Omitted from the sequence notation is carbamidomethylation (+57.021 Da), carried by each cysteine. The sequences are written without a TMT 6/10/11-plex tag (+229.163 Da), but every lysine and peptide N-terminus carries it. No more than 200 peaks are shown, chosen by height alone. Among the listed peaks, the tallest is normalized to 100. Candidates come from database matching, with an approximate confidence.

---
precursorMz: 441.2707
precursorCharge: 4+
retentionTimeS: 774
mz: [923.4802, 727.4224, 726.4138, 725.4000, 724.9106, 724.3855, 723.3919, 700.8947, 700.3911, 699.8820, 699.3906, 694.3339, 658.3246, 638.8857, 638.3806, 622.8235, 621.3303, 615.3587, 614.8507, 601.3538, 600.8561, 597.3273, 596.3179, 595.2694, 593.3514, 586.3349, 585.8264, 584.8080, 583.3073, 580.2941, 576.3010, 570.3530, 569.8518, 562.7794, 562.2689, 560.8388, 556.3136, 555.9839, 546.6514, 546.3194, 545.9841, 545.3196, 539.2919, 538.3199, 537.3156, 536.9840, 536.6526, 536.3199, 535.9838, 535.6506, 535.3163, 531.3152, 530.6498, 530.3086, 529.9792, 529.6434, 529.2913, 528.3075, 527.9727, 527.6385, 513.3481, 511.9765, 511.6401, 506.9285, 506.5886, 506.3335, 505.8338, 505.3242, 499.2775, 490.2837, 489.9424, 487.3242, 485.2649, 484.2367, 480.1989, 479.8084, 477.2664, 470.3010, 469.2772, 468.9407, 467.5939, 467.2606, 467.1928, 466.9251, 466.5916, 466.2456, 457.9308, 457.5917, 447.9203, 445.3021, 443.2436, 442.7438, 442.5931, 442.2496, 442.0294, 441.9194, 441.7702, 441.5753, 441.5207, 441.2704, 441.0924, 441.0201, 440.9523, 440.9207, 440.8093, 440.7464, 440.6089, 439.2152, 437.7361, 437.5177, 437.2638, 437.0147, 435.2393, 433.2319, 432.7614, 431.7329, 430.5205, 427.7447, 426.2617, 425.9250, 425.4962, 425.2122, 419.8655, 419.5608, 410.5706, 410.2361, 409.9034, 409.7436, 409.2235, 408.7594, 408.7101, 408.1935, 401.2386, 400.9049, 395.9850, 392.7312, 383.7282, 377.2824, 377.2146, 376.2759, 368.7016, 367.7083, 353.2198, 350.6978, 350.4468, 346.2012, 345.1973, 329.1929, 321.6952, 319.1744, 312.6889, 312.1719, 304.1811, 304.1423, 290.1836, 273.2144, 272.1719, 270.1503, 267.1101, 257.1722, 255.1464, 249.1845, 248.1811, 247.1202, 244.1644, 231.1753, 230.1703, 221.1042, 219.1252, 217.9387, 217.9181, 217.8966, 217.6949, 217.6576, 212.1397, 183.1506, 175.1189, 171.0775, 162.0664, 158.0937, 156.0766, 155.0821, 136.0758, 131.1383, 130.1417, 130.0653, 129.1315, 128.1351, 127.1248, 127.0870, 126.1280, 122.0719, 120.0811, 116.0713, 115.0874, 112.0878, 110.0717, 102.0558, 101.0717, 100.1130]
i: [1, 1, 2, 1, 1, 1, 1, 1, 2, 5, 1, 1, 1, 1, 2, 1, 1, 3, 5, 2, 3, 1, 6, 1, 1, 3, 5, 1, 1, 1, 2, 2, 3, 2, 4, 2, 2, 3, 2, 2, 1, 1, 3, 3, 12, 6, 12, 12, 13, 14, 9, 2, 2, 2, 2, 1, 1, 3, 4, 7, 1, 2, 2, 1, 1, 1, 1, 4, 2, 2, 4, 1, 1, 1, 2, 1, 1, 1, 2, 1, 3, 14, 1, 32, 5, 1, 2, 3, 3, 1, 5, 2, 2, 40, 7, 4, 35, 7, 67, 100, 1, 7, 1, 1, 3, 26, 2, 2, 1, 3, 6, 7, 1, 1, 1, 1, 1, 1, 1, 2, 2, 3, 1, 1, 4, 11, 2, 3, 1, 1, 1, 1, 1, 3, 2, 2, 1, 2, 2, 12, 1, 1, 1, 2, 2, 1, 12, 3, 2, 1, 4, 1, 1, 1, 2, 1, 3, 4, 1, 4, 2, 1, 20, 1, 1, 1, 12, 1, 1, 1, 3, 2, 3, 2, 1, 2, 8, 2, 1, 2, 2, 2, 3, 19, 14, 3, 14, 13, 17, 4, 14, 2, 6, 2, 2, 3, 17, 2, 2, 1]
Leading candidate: TRHEEFKK (55%); alternatively anything else (45%)
Ion assignments:
imm E	102.06
imm H	110.07
imm R-NH3	112.09
imm F	120.08
reporter ion	126.13
reporter ion	127.12
reporter ion	128.14
reporter ion	129.13
reporter ion	130.14
reporter ion	131.14
tag ion	230.17
tag ion 13C	231.18
b2^2	244.16
b3-NH3^2	304.18
b3^2	312.69
b4-NH3^2	368.70
y1	376.28
b4^2	377.21
y1 13C	377.28
y6^3	425.93
y6^3 13C	426.26
b5-NH3^2	433.23
precursor-NH3^4	437.01
precursor-NH3^4 13C	437.26
precursor-NH3^4 13C2	437.52
precursor^4	441.27
precursor^4 13C	441.52
precursor^4 13C2	441.77
b2-NH3	470.30
b2	487.32
y4^2	505.32
y5-H2O^2	560.84
y5^2	569.85
y5^2 13C	570.35
y6^2	638.38
y6^2 13C	638.89

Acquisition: Sample from Rattus norvegicus. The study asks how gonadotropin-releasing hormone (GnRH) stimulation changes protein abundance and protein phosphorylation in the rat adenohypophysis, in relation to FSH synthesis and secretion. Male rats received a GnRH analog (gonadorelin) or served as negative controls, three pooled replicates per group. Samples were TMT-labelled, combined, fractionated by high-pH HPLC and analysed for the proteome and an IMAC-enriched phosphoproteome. The sample: material: adenohypophysis; multiplexed conditions: negative control and GnRH (gonadorelin) treated. Proteins were digested with trypsin. Acquisition: HCD on Q Exactive HF.